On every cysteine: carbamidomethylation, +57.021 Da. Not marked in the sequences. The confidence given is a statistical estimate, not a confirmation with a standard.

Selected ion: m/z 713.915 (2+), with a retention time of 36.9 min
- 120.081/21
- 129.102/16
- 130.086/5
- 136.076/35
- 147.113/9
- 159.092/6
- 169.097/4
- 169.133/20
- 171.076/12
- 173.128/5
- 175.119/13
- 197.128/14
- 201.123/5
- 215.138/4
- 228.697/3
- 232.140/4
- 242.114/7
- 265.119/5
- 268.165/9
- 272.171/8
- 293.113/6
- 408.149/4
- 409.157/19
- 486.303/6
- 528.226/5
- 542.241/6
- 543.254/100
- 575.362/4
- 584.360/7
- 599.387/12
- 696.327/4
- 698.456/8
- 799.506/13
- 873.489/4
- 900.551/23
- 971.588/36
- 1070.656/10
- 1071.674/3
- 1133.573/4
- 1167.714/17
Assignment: TSAPVATTVITIPR - 99%
Mods: none; Elemental formula: C63H111N17O20; Theoretical neutral mass: 1425.8191 Da; Matched intensity: 36%; Cleavages seen: 10 of 13; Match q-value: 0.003; Specificity: one end was not made by the enzyme
Annotated peaks:
171.076 → b2-H2O+
175.119 → y1+
242.114 → b3-H2O+
268.165 → internal APV
272.171 → y2+
486.303 → y4+
584.360 → y11++
599.387 → y5+
698.456 → y6+
799.506 → y7+
900.551 → y8+
971.588 → y9+
1070.656 → y10+
1167.714 → y11+

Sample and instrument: Protein digestion was performed with trypsin. These are HCD spectra acquired on Q Exactive HF.